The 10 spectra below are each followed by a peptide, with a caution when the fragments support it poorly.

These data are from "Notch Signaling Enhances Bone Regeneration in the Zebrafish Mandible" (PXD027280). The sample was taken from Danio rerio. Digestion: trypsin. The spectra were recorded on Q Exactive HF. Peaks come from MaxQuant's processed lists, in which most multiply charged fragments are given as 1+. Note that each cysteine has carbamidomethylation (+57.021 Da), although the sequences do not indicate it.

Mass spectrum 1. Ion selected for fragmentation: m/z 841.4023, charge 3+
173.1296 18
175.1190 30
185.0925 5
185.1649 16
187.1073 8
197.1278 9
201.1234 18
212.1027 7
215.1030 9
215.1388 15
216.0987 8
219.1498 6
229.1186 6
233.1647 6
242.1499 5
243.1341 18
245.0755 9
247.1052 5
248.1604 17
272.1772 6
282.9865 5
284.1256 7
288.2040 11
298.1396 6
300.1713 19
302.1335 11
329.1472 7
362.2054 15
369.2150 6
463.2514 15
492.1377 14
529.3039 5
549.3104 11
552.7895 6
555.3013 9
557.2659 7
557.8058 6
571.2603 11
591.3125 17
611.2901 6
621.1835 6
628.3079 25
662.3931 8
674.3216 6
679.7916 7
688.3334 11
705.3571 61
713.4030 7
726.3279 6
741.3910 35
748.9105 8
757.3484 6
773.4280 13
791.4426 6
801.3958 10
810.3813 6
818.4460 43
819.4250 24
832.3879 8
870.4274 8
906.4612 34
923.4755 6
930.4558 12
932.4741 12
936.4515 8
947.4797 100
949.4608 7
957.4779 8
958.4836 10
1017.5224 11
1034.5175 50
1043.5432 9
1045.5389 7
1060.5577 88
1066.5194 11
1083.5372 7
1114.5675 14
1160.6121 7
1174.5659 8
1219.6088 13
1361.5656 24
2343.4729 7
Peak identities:
m/z 248.1604: y2 +TK
m/z 362.2054: y3 +N
m/z 463.2514: y4 +T
m/z 591.3125: y5 +Q
m/z 705.3571: y6 +N
m/z 818.4460: y7 +L
m/z 947.4797: y8 +E
m/z 1060.5577: y9 +L
m/z 300.1713: b2 +LW
m/z 557.2659: b4 +QE
m/z 628.3079: b5 +A
m/z 741.3910: b6 +I
m/z 870.4274: b7 +E
m/z 957.4779: b8 +S
m/z 1361.5656: b11 +CDE
m/z 688.3334: y6-NH3
m/z 801.3958: y7-NH3
m/z 930.4558: y8-NH3
m/z 1043.5432: y9-NH3
m/z 611.2901: b5-NH3
m/z 272.1772: a2
m/z 713.4030: a6
m/z 201.1234: internal-EV-CO
m/z 215.1388: internal-IE-CO
m/z 216.0987: internal-TN
m/z 229.1186: internal-EV
m/z 243.1341: internal-IE
m/z 245.0755: internal-DE
m/z 329.1472: internal-QEA
m/z 492.1377: internal-ESCD
m/z 958.4836: b8 isotope
Top candidate: LWQEAIESCDEVLELNQTNTK at M+2
Match confidence: 99%
Molecular formula: C107H170N28O40S

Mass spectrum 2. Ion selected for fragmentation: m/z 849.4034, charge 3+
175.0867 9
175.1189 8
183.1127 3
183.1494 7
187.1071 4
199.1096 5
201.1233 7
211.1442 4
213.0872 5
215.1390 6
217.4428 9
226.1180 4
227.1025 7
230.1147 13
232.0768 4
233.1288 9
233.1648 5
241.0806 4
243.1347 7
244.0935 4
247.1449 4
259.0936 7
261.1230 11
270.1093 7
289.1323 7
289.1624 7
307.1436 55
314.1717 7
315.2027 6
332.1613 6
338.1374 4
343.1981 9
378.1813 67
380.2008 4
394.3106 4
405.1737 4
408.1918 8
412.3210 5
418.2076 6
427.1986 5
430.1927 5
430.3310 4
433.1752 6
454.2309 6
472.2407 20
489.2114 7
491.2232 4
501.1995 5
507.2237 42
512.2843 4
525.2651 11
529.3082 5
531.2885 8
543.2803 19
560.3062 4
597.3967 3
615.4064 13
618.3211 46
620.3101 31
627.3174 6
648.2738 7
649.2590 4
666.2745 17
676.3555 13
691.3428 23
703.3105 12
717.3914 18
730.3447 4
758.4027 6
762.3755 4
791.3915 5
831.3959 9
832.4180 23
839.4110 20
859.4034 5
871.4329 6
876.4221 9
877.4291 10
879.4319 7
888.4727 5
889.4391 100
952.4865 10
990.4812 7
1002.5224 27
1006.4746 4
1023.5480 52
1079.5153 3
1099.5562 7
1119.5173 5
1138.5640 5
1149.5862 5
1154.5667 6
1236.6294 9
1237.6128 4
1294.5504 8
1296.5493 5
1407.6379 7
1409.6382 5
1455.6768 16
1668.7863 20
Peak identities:
m/z 175.1189: y1 +R
m/z 289.1624: y2 +N
m/z 418.2076: y3 +E
m/z 531.2885: y4 +L
m/z 618.3211: y5 +S
m/z 717.3914: y6 +V
m/z 832.4180: y7 +D
m/z 889.4391: y8 +G
m/z 1002.5224: y9 +I
m/z 1149.5862: y10 +F
m/z 1236.6294: y11 +S
m/z 1668.7863: y15
m/z 259.0936: b2 +EE
m/z 666.2745: b5 +PYF
m/z 876.4221: b7 +PL
m/z 871.4329: y8-H2O
m/z 691.3428: y12-H2O++
m/z 241.0806: b2-H2O
m/z 338.1374: b3-H2O
m/z 501.1995: b4-H2O
m/z 648.2738: b5-H2O
m/z 270.1093: internal-PDG
m/z 408.1918: internal-PYF
m/z 433.1752: internal-PDGY
m/z 877.4291: b7 isotope
Top candidate: EEPYFPLPDGYSFIGDVSLENR at M+2
Match confidence: 99%
Molecular formula: C117H166N26O38

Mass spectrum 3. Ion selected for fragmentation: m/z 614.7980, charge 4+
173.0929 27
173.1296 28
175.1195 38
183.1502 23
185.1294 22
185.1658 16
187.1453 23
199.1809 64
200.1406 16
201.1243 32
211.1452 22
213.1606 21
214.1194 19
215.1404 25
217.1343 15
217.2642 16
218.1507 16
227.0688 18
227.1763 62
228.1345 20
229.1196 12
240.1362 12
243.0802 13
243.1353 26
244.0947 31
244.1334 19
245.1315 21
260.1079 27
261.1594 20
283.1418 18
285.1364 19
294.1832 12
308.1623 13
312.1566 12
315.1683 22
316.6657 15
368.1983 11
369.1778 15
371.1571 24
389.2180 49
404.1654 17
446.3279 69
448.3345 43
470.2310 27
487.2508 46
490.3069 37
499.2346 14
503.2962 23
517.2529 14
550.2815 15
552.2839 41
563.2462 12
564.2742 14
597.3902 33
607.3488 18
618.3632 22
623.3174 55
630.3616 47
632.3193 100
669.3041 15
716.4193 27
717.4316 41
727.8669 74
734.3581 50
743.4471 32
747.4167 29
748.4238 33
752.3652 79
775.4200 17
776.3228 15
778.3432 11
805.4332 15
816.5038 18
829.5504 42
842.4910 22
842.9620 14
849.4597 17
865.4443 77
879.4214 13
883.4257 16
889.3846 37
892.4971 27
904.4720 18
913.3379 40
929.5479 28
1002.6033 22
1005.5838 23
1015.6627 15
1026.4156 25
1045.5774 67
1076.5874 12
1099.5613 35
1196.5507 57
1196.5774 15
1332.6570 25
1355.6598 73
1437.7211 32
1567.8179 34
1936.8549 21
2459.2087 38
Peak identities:
m/z 218.1507: y2 +AK
m/z 389.2180: y4 +GN
m/z 552.2839: y5 +Y
m/z 623.3174: y6 +A
m/z 312.1566: y6++
m/z 776.3228: y7 +E[+23.9581]
m/z 1099.5613: y10 +PLL
m/z 550.2815: y10++
m/z 1355.6598: y13 +AAN
m/z 727.8669: y14++ +V
m/z 1567.8179: y15 +I
m/z 260.1079: b2 +MQ
m/z 404.1654: b4 +GS
m/z 517.2529: b5 +L
m/z 889.3846: b8 +EDQ
m/z 200.1406: y2-H2O
m/z 201.1243: y2-NH3
m/z 315.1683: y3-NH3
m/z 1196.5507: y11-NH3
m/z 1437.7211: y14-NH3
m/z 775.4200: y15-H2O++
m/z 243.0802: b2-NH3
m/z 499.2346: b5-H2O
m/z 283.1418: internal-ANP
Top candidate: MQGSLEDQIVAANPLLEAYGNAK + an aluminium ion in place of three protons (+23.958 Da) (site open)
Match confidence: 90%

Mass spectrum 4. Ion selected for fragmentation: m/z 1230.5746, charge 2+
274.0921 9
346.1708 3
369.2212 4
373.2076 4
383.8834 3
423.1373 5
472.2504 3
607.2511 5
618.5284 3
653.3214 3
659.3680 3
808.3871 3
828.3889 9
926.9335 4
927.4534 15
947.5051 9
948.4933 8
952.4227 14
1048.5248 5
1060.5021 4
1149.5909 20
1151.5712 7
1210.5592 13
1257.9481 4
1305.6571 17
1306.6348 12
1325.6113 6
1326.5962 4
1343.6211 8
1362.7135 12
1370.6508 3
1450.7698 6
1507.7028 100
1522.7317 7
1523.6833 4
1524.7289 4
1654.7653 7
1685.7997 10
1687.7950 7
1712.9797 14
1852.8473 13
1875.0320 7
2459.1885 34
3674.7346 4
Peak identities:
m/z 808.3871: y7
m/z 1210.5592: y11
m/z 1507.7028: y14 +PAE
m/z 1654.7653: y15 +F
m/z 1852.8473: y17 +PT
m/z 926.9335: y17++
m/z 607.2511: b5
m/z 952.4227: b8 +PTF
Top candidate: ALFCDPTFPAESDSLGYNELGR at M+1
Match confidence: 60%

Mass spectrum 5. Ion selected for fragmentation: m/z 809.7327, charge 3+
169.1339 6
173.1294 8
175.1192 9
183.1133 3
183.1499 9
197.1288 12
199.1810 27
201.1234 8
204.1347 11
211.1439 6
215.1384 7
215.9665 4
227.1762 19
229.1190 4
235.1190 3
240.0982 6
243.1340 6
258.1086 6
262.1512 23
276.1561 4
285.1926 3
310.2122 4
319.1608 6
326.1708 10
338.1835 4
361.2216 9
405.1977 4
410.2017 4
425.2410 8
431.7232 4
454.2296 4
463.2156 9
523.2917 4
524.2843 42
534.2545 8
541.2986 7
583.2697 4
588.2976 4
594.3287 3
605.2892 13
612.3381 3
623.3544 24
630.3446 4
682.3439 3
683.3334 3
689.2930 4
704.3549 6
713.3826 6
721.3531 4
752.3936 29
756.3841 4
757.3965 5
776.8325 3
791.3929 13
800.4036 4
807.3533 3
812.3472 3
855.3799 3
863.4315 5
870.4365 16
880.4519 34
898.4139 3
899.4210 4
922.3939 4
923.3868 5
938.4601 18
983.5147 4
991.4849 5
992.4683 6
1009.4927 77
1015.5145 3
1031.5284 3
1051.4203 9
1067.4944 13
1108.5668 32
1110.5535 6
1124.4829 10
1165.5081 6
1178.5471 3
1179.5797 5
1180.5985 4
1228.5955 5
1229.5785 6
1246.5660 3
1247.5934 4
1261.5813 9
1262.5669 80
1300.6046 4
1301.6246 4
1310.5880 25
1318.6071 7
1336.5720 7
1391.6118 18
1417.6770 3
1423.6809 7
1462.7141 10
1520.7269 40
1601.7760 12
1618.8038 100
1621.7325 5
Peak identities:
m/z 175.1192: y1 +R
m/z 262.1512: y2 +S
m/z 361.2216: y3 +V
m/z 524.2843: y4 +Y
m/z 623.3544: y5 +V
m/z 752.3936: y6 +E
m/z 880.4519: y7 +Q
m/z 1009.4927: y8 +E
m/z 1108.5668: y9 +V
m/z 704.3549: y14++
m/z 201.1234: b2 +SL
m/z 630.3446: b7
m/z 1247.5934: b16
m/z 1318.6071: b17 +A
m/z 1417.6770: b18 +V
m/z 863.4315: y7-NH3
m/z 431.7232: y7-H2O++
m/z 991.4849: y8-H2O
m/z 992.4683: y8-NH3
m/z 183.1133: b2-H2O
m/z 541.2986: b6-H2O
m/z 612.3381: b7-H2O
m/z 713.3826: b8-H2O
m/z 800.4036: b9-H2O
m/z 1229.5785: b16-H2O
m/z 1300.6046: b17-H2O
m/z 173.1294: a2
Top candidate: SLSGTLATSSGGGGGGAVEQEVYVSR at M+1
Match confidence: 99%
Molecular formula: C100H164N30O40

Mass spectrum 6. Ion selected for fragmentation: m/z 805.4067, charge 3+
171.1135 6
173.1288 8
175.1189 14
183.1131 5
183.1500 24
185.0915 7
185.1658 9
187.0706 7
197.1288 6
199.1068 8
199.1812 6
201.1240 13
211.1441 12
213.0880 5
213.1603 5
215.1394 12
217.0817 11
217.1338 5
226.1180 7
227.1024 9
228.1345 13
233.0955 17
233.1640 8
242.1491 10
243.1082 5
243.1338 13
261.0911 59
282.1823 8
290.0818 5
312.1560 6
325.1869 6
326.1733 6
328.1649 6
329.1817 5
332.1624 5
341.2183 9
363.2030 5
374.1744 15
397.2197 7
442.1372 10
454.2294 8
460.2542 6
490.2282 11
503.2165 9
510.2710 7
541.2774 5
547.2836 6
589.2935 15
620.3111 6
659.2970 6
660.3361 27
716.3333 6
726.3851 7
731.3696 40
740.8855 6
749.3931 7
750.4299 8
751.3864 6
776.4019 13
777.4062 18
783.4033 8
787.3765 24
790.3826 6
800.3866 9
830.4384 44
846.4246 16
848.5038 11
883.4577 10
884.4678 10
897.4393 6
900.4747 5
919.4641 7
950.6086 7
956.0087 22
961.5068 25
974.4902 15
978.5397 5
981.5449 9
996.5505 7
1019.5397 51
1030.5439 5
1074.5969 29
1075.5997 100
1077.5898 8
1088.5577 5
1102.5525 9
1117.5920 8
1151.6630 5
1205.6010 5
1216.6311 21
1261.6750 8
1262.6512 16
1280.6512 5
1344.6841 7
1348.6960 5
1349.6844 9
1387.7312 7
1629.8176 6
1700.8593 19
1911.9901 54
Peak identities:
m/z 541.2774: y4
m/z 883.4577: y7 +TQI
m/z 996.5505: y8 +L
m/z 1216.6311: y10 +GY
m/z 1344.6841: y11 +Q
m/z 1629.8176: y14 +GDI
m/z 1700.8593: y15 +A
m/z 956.0087: y17++ +PI
m/z 261.0911: b2 +ME
m/z 374.1744: b3 +I
m/z 503.2165: b4 +E
m/z 978.5397: y8-H2O
m/z 233.0955: a2
m/z 884.4678: y7 isotope
Top candidate: MEIEPIAGDIQGYLTQIEQHK at M+1
Match confidence: 99%
Molecular formula: C106H169N27O35S

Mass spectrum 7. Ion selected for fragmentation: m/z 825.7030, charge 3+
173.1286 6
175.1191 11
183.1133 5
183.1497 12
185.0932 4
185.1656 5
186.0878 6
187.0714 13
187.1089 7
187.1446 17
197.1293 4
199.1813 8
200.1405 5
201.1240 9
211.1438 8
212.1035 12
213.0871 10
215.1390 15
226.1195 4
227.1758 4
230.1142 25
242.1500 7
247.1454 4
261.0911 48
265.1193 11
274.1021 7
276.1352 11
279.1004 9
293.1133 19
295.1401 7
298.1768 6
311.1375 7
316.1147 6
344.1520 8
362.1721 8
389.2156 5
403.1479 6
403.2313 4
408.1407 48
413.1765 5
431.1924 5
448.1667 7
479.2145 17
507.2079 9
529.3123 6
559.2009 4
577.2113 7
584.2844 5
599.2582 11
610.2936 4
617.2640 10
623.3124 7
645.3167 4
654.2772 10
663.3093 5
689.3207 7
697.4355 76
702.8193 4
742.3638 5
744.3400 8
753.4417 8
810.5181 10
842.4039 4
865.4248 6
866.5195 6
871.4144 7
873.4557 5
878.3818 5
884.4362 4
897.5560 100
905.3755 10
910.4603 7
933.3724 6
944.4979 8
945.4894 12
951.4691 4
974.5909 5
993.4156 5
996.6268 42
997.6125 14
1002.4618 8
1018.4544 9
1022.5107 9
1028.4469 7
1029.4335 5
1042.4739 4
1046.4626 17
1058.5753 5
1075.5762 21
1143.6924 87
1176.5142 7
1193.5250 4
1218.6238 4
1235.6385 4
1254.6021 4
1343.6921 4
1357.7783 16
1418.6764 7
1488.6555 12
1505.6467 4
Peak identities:
m/z 279.1004: y2 +EM
m/z 408.1407: y3 +E
m/z 230.1142: b2 +TQ
m/z 344.1520: b3 +N
m/z 431.1924: b4 +S
m/z 617.2640: b5 +W
m/z 933.3724: b9
m/z 1046.4626: b10 +L
m/z 1193.5250: b11 +F
m/z 261.0911: y2-H2O
m/z 212.1035: b2-H2O
m/z 213.0871: b2-NH3
m/z 413.1765: b4-H2O
m/z 599.2582: b5-H2O
m/z 1028.4469: b10-H2O
m/z 1029.4335: b10-NH3
m/z 1176.5142: b11-NH3
m/z 1505.6467: b14-H2O
m/z 905.3755: a9
m/z 1018.4544: a10
m/z 274.1021: internal-SGE
m/z 316.1147: internal-GEE
m/z 403.1479: internal-SGEE
Top candidate: TQNSWGSGDLFQTTLISSSGEEM
Match confidence: 90%
Molecular formula: C104H159N27O41S | Cleavage: one end was not made by the enzyme

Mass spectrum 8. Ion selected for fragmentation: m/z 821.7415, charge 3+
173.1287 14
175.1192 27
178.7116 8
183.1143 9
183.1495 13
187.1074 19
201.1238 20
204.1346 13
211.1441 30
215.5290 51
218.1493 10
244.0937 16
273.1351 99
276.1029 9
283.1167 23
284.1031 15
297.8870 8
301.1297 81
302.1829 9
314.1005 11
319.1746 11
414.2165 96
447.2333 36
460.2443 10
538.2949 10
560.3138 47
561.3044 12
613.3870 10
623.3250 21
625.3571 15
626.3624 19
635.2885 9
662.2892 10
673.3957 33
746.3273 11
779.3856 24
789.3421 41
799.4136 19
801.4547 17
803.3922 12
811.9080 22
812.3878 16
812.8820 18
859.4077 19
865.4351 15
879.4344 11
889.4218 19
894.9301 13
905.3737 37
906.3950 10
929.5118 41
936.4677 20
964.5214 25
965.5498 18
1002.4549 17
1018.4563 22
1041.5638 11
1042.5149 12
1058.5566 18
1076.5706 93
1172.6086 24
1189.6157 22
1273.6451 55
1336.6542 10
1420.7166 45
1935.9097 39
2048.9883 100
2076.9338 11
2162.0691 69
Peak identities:
m/z 175.1192: y1 +R
m/z 319.1746: y3 +GS
m/z 447.2333: y4 +Q
m/z 560.3138: y5 +I
m/z 673.3957: y6 +L
m/z 801.4547: y7 +Q
m/z 929.5118: y9 +GA
m/z 1058.5566: y10 +E
m/z 1172.6086: y11 +N
m/z 1273.6451: y12 +T
m/z 1420.7166: y13 +F
m/z 779.3856: y14++ +H
m/z 859.4077: y15++ +C
m/z 894.9301: y16++ +A
m/z 1935.9097: y17 +F
m/z 2048.9883: y18 +L
m/z 2162.0691: y19 +L
m/z 301.1297: b2 +NW
m/z 414.2165: b3 +L
m/z 283.1167: b2-H2O
m/z 284.1031: b2-NH3
m/z 273.1351: a2
m/z 244.0937: internal-NE
Top candidate: NWLLFACHFTNEGAQLIQGSR at M+1
Match confidence: 99%
Molecular formula: C110H164N32O31S

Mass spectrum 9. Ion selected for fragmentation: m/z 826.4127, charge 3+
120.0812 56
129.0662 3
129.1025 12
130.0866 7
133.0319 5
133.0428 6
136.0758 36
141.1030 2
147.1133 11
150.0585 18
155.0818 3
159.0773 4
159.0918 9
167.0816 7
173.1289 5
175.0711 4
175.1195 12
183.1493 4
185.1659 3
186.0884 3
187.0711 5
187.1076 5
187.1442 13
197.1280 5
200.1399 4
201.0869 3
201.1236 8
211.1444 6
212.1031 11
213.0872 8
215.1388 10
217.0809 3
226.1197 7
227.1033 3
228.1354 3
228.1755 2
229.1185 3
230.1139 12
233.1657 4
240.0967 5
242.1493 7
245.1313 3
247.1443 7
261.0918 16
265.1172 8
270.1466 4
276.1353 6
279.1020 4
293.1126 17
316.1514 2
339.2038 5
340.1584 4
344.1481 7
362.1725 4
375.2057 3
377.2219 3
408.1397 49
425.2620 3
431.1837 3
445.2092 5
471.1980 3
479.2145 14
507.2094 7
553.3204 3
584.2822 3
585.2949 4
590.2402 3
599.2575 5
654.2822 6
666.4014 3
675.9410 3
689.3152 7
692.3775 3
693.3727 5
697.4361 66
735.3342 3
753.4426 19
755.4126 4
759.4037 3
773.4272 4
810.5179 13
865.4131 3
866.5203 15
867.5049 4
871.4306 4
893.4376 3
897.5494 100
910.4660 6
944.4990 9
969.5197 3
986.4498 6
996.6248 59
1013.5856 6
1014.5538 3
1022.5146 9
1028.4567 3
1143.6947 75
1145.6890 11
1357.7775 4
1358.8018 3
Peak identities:
m/z 175.1195: y1 +R
m/z 425.2620: y3 +HL
m/z 553.3204: y4 +Q
m/z 666.4014: y5 +I
m/z 753.4426: y6 +S
m/z 377.2219: y6++
m/z 866.5203: y7 +L
m/z 1013.5856: y8 +F
m/z 471.1980: b4
m/z 584.2822: b5 +I
m/z 871.4306: b8 +SSL
m/z 986.4498: b9 +D
m/z 654.2822: b6-NH3
m/z 120.0812: imm F
Top candidate: MPNQISSLDFNDTFLSIQHLR at M+1
Match confidence: 75%
Other possibilities: MPNQISSLDFN[+0.9840]DTFLSIQHLR 10%

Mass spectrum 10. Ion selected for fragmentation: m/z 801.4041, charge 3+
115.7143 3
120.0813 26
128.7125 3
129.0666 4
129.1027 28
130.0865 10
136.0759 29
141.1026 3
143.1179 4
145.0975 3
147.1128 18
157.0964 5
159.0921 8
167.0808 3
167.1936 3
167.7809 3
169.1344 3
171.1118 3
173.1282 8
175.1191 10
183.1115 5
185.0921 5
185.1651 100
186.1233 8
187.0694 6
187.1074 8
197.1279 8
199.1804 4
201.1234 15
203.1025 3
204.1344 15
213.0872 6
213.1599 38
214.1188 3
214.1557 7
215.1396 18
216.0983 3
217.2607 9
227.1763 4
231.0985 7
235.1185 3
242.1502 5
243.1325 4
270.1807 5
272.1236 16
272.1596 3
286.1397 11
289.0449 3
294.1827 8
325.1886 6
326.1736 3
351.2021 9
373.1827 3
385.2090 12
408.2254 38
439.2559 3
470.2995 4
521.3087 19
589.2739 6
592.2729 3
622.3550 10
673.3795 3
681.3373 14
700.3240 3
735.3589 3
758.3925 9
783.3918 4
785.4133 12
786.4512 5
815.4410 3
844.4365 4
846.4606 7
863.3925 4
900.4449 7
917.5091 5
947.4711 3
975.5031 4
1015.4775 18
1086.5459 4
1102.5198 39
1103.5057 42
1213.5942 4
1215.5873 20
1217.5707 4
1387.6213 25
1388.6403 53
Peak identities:
m/z 147.1128: y1 +K
m/z 204.1344: y2 +G
m/z 351.2021: y3 +F
m/z 408.2254: y4 +G
m/z 521.3087: y5 +I
m/z 622.3550: y6 +T
m/z 785.4133: y7 +Y
m/z 900.4449: y8 +D
m/z 1015.4775: y9 +D
m/z 1215.5873: y11 +LS
m/z 129.1027: y1-H2O
m/z 130.0865: y1-NH3
m/z 186.1233: y2-H2O
m/z 187.1074: y2-NH3
m/z 270.1807: internal-LVG
m/z 272.1236: internal-VGD
m/z 272.1596: internal-TIG
m/z 286.1397: internal-GDL
m/z 385.2090: internal-LVGD
m/z 120.0813: imm F
m/z 136.0759: imm Y
Top candidate: M[+15.9949]GEKLARLVGDLSDDYTIGFGK at M+1
Match confidence: 99%
Molecular formula: C105H169N27O35S